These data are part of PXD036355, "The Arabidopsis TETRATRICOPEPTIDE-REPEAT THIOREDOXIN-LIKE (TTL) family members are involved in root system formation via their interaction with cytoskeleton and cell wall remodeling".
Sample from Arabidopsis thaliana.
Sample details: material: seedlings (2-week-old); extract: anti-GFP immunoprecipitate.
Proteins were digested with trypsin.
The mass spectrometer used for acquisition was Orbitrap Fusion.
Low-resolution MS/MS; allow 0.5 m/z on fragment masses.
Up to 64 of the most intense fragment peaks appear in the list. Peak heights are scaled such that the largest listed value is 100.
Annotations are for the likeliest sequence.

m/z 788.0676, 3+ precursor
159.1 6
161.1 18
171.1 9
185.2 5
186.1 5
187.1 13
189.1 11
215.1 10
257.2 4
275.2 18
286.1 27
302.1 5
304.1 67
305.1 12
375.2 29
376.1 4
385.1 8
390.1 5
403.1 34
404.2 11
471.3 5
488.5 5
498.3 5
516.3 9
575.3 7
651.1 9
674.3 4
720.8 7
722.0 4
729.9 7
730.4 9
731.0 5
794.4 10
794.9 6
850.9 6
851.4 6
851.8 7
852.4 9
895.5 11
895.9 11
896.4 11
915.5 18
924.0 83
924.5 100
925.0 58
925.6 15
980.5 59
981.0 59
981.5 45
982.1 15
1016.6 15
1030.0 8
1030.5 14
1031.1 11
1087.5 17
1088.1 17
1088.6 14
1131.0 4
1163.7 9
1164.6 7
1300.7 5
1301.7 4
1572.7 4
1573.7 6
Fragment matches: 275.2 -> y(2), 390.1 -> y(3), 575.3 -> y(4), 674.3 -> y(5), 915.5 -> y(7), 1016.6 -> y(8), 1163.7 -> y(9), 1300.7 -> y(10), 651.1 -> y(10)^2, 729.9 -> y(12)^2, 794.4 -> y(13)^2, 852.4 -> y(14)^2, 895.5 -> y(15)^2, 924.0 -> y(16)^2, 980.5 -> y(17)^2, 1030.5 -> y(18)^2, 1088.1 -> y(19)^2, 1131.0 -> y(20)^2, 189.1 -> b(2), 304.1 -> b(3), 403.1 -> b(4), 516.3 -> b(5), 257.2 -> y(2)-H2O, 720.8 -> y(12)-H2O^2, 171.1 -> b(2)-H2O, 286.1 -> b(3)-H2O, 385.1 -> b(4)-H2O, 498.3 -> b(5)-H2O, 161.1 -> a(2), 375.2 -> a(4), 404.2 -> b(4)+i, 1164.6 -> y(9)+i, 1301.7 -> y(10)+i
Sequence: TSDVIGSDEGTHFTLQVK(cam)DKK
Probability: 80%
Also possible: TSDVIGSDEGTHFTLQVKD(cam)KK (5%); other (15%)